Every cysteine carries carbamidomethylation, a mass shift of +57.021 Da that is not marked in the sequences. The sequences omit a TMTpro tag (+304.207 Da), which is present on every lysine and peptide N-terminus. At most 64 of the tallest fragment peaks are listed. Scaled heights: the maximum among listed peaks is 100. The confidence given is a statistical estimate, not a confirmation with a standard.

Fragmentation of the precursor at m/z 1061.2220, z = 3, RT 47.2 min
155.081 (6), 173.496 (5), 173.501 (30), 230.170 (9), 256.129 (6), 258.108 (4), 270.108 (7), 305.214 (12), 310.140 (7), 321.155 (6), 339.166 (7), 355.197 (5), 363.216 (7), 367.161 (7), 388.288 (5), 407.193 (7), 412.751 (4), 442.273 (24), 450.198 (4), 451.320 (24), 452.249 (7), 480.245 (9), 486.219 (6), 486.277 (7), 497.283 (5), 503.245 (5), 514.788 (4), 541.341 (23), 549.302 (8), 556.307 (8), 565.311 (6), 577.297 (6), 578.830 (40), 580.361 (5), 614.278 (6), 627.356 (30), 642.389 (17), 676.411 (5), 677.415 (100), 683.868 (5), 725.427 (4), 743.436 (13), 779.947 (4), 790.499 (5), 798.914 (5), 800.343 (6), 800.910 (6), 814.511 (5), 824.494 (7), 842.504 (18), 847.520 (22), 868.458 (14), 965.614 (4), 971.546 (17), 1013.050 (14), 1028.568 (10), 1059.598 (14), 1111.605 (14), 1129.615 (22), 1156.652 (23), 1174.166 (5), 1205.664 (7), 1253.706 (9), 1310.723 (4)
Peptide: HVTTVEGTPGTTEQEGPPPDGLPEK (confidence 0.99)
Modifications: only the fixed ones; Theoretical neutral mass: 3180.6436 Da; Precursor mass error: +0.2 ppm; Neutral mass: 3180.644 Da; Order not shown by the fragments: P9-E15, P19-D20
Assignments: 155.081 -> int(PG); 256.129 -> int(GTP); 258.108 -> int(EQ); 270.108 -> int(PDG); 305.214 -> tag ion; 310.140 -> int(PPD); 363.216 -> b_4-18(2+); 367.161 -> int(PPDG); 407.193 -> int(PPPD); 412.751 -> b_5-18(2+); 442.273 -> b_1; 451.320 -> y_1; 480.245 -> int(PPDGL); 486.219 -> int(PGTTE); 486.277 -> b_6(2+); 514.788 -> b_7(2+); 541.341 -> b_2; 556.307 -> b_8-18(2+); 565.311 -> b_8(2+); 577.297 -> int(PPPDGL); 578.830 -> y_8(2+); 580.361 -> y_2; 614.278 -> int(PGTTEQ); 627.356 -> y_9(2+); 642.389 -> b_3; 677.415 -> y_3; 683.868 -> b_11-18(2+); 725.427 -> b_4-18; 743.436 -> b_4; 790.499 -> y_4; 798.914 -> b_13-18(2+); 814.511 -> a_5; 824.494 -> b_5-18; 842.504 -> b_5; 847.520 -> y_5; 971.546 -> b_6; 1028.568 -> b_7; 1059.598 -> y_7; 1111.605 -> b_8-18; 1129.615 -> b_8; 1156.652 -> y_8; 1253.706 -> y_9; 1310.723 -> y_10

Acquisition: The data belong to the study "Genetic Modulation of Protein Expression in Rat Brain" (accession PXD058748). The sample was taken from Rattus norvegicus. Recorded for this sample: material: whole brain. Proteolysis: trypsin. Acquisition details: instrument Orbitrap Fusion, fragmentation HCD.